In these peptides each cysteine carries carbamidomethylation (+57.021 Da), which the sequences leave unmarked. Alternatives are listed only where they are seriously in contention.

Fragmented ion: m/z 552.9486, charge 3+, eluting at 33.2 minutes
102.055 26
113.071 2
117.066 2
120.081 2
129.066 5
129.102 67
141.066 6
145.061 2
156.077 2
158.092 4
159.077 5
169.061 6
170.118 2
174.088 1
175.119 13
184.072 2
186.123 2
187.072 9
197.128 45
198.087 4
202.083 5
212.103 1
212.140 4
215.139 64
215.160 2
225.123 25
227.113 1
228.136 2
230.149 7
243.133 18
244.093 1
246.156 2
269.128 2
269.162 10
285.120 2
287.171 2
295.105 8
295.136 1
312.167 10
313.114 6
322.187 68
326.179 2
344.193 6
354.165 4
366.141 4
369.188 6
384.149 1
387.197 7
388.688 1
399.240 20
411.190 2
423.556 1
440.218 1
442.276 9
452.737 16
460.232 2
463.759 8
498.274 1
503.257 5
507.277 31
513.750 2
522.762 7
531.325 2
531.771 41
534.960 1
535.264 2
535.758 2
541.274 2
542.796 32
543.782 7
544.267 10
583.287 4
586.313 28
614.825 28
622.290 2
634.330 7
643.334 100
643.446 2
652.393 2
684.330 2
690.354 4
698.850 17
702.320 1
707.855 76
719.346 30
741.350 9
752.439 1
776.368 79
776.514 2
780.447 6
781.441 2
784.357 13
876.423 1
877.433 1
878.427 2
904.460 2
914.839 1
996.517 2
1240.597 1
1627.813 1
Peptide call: ELEGGSASEGAARPVAR (0.99)
Calculated monoisotopic mass: 1655.8227 Da; Precursor mass error: +0.8 ppm; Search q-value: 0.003; From protein: Macrophage colony-stimulating factor 1 (Csf1, P07141); Precursor neutral mass: 1655.824 Da
Matched peaks:
175.119: y1
246.156: y2
442.276: y4
399.240: y8^2
463.759: y9^2
507.277: y10^2
542.796: y11^2
586.313: y12^2
614.825: y13^2
643.334: y14^2
707.855: y15^2
243.133: b2
158.092: y1-17
652.393: y6-17
780.447: y8-17
996.517: y10-17
498.274: y10-18^2
634.330: y14-18^2
698.850: y15-18^2
225.123: b2-18
354.165: b3-18
411.190: b4-18
102.055: a1
215.139: a2
117.066: internal GS-28
129.066: internal GA
141.066: internal SA-18
145.061: internal GS
159.077: internal SA
169.061: internal EG-18
184.072: internal GGS-18
187.072: internal EG
197.128: internal PV
202.083: internal GGS
244.093: internal EGG

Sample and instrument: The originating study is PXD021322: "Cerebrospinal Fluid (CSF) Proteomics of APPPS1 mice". The sample was taken from Mus musculus. Experimental condition: material: cerebrospinal fluid; time: adult. Protease for the digest: trypsin. These are HCD spectra acquired on Q Exactive.